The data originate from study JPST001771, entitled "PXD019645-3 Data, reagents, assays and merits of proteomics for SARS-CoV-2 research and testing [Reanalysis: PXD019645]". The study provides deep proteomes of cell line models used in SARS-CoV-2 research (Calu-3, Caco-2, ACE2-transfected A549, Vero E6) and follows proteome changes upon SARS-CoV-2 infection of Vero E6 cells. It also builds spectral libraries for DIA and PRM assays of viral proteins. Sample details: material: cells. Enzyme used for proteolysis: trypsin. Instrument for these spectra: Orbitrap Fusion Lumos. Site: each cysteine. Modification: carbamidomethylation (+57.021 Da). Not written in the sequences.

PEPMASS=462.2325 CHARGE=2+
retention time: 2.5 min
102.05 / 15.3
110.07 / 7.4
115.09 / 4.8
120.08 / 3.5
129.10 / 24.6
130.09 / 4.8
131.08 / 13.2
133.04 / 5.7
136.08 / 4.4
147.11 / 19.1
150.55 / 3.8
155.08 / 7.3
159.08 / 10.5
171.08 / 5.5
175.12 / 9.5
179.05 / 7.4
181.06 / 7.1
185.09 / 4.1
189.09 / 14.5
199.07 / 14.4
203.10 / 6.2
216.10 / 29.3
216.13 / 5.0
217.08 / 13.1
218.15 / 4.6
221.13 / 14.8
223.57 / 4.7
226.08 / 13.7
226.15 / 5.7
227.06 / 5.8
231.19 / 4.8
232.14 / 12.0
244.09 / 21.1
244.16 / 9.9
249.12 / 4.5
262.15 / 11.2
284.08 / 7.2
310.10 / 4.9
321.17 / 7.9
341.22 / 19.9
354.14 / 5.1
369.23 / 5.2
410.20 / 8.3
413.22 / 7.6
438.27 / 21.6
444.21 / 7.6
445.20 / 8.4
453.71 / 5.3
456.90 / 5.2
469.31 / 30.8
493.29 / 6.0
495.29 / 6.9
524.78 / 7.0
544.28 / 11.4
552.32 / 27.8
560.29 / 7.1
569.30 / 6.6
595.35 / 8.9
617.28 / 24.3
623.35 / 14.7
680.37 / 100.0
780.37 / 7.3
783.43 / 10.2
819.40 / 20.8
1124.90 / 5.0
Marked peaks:
680.37 y8+
216.10 a2+
552.32 y6+
129.10 y1-H2O+
438.27 y4+
244.09 b2+
341.22 y3+
147.11 y1+
102.05 imm E
623.35 y7+
226.08 b2-H2O+
244.16 y2+
155.08 int(GP)
284.08 b3-NH3+
495.29 y5+
227.06 b2-NH3+
226.15 y2-H2O+
354.14 b4-H2O+
130.09 y1-NH3+
Likeliest peptide: NEGAGGPPPK
Estimated confidence: very high
PTMs: none
Monoisotopic mass: 922.4508 Da
Precursor mass error: -0.4 ppm
Explained intensity: 47%
Bond coverage: 8 of 9
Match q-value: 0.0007
Measured neutral mass: 922.450 Da